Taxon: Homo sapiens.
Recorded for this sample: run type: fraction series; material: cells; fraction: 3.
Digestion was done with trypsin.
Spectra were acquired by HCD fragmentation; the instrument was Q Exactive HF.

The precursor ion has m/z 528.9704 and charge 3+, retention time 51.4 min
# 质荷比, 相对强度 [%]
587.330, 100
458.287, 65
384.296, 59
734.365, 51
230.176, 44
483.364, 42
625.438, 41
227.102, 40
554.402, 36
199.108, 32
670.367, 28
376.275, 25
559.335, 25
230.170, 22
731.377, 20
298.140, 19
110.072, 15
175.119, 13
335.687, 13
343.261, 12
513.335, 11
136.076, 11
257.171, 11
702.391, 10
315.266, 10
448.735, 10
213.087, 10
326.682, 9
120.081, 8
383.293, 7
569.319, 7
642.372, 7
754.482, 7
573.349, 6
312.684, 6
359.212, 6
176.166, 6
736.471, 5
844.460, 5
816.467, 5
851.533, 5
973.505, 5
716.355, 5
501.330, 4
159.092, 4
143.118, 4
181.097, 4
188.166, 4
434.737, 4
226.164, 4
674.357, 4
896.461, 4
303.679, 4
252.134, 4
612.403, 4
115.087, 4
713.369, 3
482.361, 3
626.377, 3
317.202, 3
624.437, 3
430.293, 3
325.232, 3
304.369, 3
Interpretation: (+229.16)-ELDSGLEVHK(+229.16) [near certain, 99%]
Modifications: a TMT 6/10/11-plex tag on the N-terminus and a TMT 6/10/11-plex tag on K10
Chemical formula: C64[13C]8H119N15[15N]2O22
Bonds covered: 8 of 9
Organism: Homo sapiens
Measured neutral mass: 1583.889 Da
Peak labels:
- y1 +K(+229.16), 376.28
- y2 +H, 513.34
- y2 2+, 257.17
- y3 +V, 612.40
- b1 +(+229.16)-E, 359.21
- b3 +LD, 587.33
- b4 +S, 674.36
- b5 +G, 731.38
- b6 +L, 844.46
- b7 +E, 973.51
- b5-H2O, 713.37
- a6, 816.47
- imm H, 110.07
- tag ion, 230.17